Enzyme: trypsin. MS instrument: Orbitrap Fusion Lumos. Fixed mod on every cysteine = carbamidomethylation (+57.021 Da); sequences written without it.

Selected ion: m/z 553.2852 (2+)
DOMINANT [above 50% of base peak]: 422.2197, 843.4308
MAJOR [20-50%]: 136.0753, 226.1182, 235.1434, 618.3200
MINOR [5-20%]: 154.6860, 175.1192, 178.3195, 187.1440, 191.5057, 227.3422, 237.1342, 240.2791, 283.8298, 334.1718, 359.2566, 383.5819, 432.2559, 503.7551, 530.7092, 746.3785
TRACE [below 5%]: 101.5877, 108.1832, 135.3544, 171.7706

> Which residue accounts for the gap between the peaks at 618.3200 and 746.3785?
The peaks are 128.0585 apart, matching glutamine (Q) with residue mass 128.0586.

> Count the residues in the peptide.
Length: 10 residues.

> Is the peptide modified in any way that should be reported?
None.

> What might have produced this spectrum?
VYPQADSGLR, probability 0.99

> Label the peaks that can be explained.
422.2197,y8^2
843.4308,y8
235.1434,a2
136.0753,Imm-Y
618.3200,y6
226.1182,int PQ
746.3785,y7
432.2559,y4
503.7551,y9^2
175.1192,y1

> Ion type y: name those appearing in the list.
y1, y4, y6, y7, y8 and y9.

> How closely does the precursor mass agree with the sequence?
m/z (calc) = 553.2855; error = -0.5 ppm.

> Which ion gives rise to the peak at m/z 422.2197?
At m/z 422.2197 the ion is y8^2, which denotes the last 8 residues (PQADSGLR), charge 2+.

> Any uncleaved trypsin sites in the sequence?
None present.